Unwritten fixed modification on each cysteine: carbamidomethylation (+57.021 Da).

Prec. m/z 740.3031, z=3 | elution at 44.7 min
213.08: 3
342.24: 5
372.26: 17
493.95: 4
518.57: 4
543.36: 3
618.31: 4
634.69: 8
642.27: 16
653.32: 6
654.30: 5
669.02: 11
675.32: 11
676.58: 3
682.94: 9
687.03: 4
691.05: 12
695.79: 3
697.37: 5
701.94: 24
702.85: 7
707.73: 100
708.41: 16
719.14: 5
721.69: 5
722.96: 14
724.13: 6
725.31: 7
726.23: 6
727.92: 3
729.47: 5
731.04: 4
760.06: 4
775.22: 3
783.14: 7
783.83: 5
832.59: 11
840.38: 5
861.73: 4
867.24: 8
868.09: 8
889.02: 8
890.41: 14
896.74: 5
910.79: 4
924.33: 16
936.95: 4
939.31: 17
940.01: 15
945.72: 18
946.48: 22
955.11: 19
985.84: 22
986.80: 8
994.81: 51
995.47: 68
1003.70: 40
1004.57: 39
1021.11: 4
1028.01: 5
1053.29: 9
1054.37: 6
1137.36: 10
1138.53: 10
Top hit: IVETINS(ph)DS(ph)DS(ph)EFGIPKK - 0.90
Modified residues: phosphorylation on S7, phosphorylation on S9 and phosphorylation on S11
Formula: C86H142N21O41P3
Theoretical neutral mass: 2217.8885 Da
Precursor error: -0.5 ppm
Backbone bonds with an ion: 8 of 17
Protein: DNA topoisomerase 2-beta (Top2b, Q64511)
Organism: Mus musculus
Annotated peaks: 707.73 precursor-H3PO4+++, 994.81 y16-H2O++, 1003.70 y16++, 955.11 y16-H3PO4++, 372.26 y3, 939.31 y15++, 890.41 y15-H3PO4++, 832.59 y13++, 682.94 y11-H2O++, 1053.29 y17++, 868.09 b14++, 889.02 y14++, 653.32 b6-NH3, 342.24 b3, 775.22 y12++, 213.08 b2

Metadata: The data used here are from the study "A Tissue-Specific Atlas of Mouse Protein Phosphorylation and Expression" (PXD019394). Taxon: Mus musculus. Sample conditions: run type: fraction series; material: testis; extract: phosphopeptides, SCX-IMAC enrichment; fraction: 3. enzyme=trypsin. Instrument: LTQ Orbitrap; fragmentation: CID. The fragment scans are low resolution (about ±0.5 m/z).